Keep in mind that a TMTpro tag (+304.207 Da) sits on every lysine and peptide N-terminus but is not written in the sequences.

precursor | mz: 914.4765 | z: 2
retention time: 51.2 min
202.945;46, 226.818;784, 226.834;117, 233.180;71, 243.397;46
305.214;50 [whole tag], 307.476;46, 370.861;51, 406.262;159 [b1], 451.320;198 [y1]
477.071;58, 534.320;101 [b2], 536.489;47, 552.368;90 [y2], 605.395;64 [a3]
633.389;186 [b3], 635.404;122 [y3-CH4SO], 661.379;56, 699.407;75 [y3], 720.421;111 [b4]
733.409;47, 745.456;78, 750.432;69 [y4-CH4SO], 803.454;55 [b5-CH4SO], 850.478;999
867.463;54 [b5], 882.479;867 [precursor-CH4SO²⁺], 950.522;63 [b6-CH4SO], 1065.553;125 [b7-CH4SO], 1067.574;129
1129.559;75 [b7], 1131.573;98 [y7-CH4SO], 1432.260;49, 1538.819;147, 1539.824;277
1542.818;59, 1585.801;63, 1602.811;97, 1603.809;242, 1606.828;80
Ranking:
1. TQVSM[Oxidation]FDM[Oxidation]TK | 99%
Formula: C66[13C]14H132N14[15N]4O25S2
Calculated mass: 1826.9404 Da
Precursor mass error: -1.0 ppm
Share of listed intensity explained: 42%
Backbone bonds with an ion: 8 of 9
Source protein: DM2 domain-containing protein (Bd1337, Q6MNC2)
Observed mass: 1826.938 Da

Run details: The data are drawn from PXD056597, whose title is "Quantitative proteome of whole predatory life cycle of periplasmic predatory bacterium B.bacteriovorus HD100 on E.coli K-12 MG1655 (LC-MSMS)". This sample is of Bdellovibrio bacteriovorus HD100 origin. Recorded for this sample: strain: HD100 and K-12 MG1655; material: cell pellet; genotype: wild type; medium: Ca/HEPES buffer. Protease used: trypsin. Data acquired on Orbitrap Fusion Lumos.